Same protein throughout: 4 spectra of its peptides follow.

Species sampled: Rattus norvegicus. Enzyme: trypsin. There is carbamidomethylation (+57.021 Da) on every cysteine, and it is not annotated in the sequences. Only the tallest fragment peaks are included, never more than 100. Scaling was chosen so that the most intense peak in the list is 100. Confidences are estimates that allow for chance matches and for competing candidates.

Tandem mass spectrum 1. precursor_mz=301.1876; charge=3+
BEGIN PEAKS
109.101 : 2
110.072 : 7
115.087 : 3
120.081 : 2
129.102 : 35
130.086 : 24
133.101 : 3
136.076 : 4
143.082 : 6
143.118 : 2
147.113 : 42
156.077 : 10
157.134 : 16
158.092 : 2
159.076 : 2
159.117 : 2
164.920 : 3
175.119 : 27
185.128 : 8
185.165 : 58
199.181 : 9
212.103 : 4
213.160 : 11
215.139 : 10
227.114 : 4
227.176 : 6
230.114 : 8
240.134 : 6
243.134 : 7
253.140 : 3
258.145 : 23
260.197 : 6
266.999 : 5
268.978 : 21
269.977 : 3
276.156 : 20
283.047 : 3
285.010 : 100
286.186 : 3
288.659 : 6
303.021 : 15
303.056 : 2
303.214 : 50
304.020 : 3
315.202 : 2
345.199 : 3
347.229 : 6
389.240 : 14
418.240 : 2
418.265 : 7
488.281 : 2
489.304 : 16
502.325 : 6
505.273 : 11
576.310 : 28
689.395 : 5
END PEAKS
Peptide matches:
- IVLASDKR 99%
Fragment annotation: [(158.092, "y1-NH3"), (175.119, "y1"), (185.165, "a2"), (213.160, "b2"), (253.140, "y4++"), (286.186, "y2-NH3"), (288.659, "y5++"), (303.214, "y2"), (345.199, "y6++"), (418.240, "y3"), (505.273, "y4"), (576.310, "y5"), (689.395, "y6")]

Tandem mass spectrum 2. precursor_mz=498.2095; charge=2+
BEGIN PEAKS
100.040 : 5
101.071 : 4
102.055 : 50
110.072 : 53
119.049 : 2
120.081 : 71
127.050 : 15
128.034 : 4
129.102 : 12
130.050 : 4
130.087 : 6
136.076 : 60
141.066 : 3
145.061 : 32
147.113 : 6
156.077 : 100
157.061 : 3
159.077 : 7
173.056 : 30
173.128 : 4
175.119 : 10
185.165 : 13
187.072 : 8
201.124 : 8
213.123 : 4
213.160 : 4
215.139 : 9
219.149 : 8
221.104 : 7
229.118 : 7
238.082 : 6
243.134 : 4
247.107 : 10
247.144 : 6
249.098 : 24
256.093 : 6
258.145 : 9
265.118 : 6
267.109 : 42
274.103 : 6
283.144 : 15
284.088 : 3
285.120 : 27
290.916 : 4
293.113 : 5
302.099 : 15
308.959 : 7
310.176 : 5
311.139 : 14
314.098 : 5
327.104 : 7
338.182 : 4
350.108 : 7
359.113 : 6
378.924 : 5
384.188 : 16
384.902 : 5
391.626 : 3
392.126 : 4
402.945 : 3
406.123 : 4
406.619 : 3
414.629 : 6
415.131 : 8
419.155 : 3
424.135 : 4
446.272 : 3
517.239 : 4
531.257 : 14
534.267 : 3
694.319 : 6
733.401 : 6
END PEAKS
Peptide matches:
- DGEYFVEH 99%
Fragment annotation: [(102.055, "Imm-E"), (110.072, "Imm-H"), (120.081, "Imm-F"), (136.076, "Imm-Y"), (145.061, "a2"), (156.077, "y1"), (159.077, "internal GE-CO"), (173.056, "b2"), (187.072, "internal GE"), (201.124, "internal VE-CO"), (219.149, "internal FV-CO"), (229.118, "internal VE"), (247.144, "internal FV"), (265.118, "internal EY-CO"), (267.109, "y2-H2O"), (274.103, "a3"), (283.144, "internal YF-CO"), (284.088, "b3-H2O"), (285.120, "y2"), (293.113, "internal EY"), (302.099, "b3"), (311.139, "internal YF"), (384.188, "y3"), (531.257, "y4"), (694.319, "y5")]

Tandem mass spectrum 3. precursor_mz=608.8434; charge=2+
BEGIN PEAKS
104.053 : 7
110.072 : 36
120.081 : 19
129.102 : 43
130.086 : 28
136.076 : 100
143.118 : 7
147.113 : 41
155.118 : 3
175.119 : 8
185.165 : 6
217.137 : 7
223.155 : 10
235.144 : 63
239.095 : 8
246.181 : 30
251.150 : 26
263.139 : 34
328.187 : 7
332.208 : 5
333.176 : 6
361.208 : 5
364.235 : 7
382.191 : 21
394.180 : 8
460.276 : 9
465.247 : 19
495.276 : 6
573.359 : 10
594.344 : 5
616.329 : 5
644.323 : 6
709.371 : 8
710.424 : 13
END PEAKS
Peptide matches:
- YVMIHLVN[Deamidated]VK 99%
Fragment annotation: [(104.053, "Imm-M"), (110.072, "Imm-H"), (129.102, "y1-H2O"), (130.086, "y1-NH3"), (136.076, "Imm-Y"), (147.113, "y1"), (223.155, "internal IH-CO"), (235.144, "a2"), (246.181, "y2"), (251.150, "internal IH"), (263.139, "b2"), (328.187, "internal LVN[Deamidated]"), (361.208, "y3"), (364.235, "internal IHL"), (382.191, "internal MIH"), (394.180, "b3"), (460.276, "y4"), (465.247, "internal HLVN[Deamidated]"), (495.276, "internal MIHL"), (573.359, "y5"), (616.329, "a5"), (644.323, "b5"), (710.424, "y6")]

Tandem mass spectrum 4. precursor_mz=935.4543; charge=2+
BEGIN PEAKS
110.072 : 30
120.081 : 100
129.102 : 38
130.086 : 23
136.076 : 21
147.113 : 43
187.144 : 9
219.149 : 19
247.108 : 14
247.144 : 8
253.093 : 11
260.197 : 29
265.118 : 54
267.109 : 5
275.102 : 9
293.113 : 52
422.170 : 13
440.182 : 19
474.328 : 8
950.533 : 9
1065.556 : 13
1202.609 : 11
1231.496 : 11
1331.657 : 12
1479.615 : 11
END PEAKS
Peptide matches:
- EYFVEHDGGNTFTILK 99%
Fragment annotation: [(110.072, "Imm-H"), (120.081, "Imm-F"), (129.102, "y1-H2O"), (130.086, "y1-NH3"), (136.076, "Imm-Y"), (147.113, "y1"), (219.149, "internal FV-CO"), (247.144, "internal FV"), (253.093, "internal HD"), (260.197, "y2"), (265.118, "a2"), (267.109, "internal EH"), (275.102, "b2-H2O"), (293.113, "b2"), (422.170, "b3-H2O"), (440.182, "b3"), (474.328, "y4"), (950.533, "y9"), (1065.556, "y10"), (1202.609, "y11"), (1231.496, "b11-H2O"), (1331.657, "y12"), (1479.615, "b13-H2O")]

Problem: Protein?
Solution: RCG31930 (Mup4, A0A8I6A4R9).

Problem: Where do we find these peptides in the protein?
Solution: IVLASDKR (41-48), DGEYFVEH (96-103), EYFVEHDGGNTFTILK (98-113), YVMIHLVNVK (119-128).

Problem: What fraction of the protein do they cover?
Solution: 36 of 181 residues (20%).